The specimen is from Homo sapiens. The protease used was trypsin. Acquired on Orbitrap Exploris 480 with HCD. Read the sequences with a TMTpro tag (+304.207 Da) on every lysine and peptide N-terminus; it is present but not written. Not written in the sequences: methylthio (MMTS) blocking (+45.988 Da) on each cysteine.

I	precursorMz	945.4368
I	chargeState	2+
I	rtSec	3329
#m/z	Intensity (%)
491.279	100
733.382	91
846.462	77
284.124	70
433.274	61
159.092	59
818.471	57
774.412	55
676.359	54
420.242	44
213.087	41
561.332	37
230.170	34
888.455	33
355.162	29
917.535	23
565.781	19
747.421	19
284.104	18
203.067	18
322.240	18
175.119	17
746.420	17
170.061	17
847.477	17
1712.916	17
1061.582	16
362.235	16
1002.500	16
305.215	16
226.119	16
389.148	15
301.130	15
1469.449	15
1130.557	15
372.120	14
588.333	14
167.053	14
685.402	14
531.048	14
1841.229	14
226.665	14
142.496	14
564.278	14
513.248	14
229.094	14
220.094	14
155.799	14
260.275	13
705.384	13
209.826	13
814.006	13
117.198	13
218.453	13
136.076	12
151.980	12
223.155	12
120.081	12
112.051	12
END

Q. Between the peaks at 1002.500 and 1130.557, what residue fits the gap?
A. It works out to 128.057, which fits glutamine (Q) (residue mass 128.059).

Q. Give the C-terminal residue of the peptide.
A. Serine, written S.

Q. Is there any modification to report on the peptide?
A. None to report.

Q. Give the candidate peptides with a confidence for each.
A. DAPWNNQPDAAWNS
Est. probability: 0.99

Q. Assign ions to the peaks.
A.
m/z 220.094: y2+
m/z 420.242: b1+
m/z 491.279: b2+
m/z 588.333: b3+
m/z 774.412: b4+
m/z 888.455: b5+
m/z 1002.500: b6+
m/z 1130.557: b7+
m/z 203.067: y2-NH3+
m/z 389.148: y3-NH3+
m/z 746.420: a4+
m/z 284.124: int PDA
m/z 355.162: int PDAA
m/z 159.092: immonium W
m/z 305.215: intact tag

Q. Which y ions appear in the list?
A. y2.

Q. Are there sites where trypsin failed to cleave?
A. None were missed.